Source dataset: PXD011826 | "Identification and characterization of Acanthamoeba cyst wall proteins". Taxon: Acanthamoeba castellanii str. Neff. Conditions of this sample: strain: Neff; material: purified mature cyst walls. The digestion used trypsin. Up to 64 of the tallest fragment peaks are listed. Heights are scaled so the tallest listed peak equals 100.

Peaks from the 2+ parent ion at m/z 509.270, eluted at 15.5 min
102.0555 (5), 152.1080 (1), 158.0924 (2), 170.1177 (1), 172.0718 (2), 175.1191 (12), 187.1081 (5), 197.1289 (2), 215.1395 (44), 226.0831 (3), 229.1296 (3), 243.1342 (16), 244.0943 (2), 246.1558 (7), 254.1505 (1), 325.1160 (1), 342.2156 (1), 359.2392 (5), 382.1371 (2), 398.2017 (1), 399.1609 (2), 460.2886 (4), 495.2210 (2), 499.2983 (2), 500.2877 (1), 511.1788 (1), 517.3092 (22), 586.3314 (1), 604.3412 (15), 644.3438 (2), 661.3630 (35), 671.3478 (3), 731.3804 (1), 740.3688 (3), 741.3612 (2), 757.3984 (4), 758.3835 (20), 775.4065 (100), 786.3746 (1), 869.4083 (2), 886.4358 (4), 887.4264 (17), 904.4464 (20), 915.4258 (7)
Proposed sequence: LENGSGTIAR (99%)
Molecular formula: C41H72N14O16
Explained intensity: 89%
Bond coverage: 9 of 9
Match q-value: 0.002
From protein: Polymorphic outer membrane protein (ACA1_068630, L8HCK8)
Position in protein: 164-173
Species: Acanthamoeba castellanii
Neutral mass: 1016.525 Da
Specificity: one end was not made by the enzyme
Order not fixed by the main ion series: none
Fragment assignments:
102.0555 5 imm E
152.1080 1 ?
158.0924 2 y1-NH3
170.1177 1 ?
172.0718 2 internal NG
175.1191 12 y1
187.1081 5 ?
197.1289 2 ?
215.1395 44 a2
226.0831 3 internal EN-H2O
229.1296 3 y2-NH3
243.1342 16 b2
244.0943 2 internal EN
246.1558 7 y2
254.1505 1 ?
325.1160 1 ?
342.2156 1 y3-NH3
359.2392 5 y3
382.1371 2 ?
398.2017 1 ?
399.1609 2 ?
460.2886 4 y4
495.2210 2 ?
499.2983 2 y5-H2O
500.2877 1 y5-NH3
511.1788 1 ?
517.3092 22 y5
586.3314 1 y6-H2O
604.3412 15 y6
644.3438 2 ?
661.3630 35 y7
671.3478 3 ?
731.3804 1 ?
740.3688 3 ?
741.3612 2 ?
757.3984 4 y8-H2O
758.3835 20 y8-NH3
775.4065 100 y8
786.3746 1 ?
869.4083 2 ?
886.4358 4 y9-H2O
887.4264 17 y9-NH3
904.4464 20 y9
915.4258 7 ?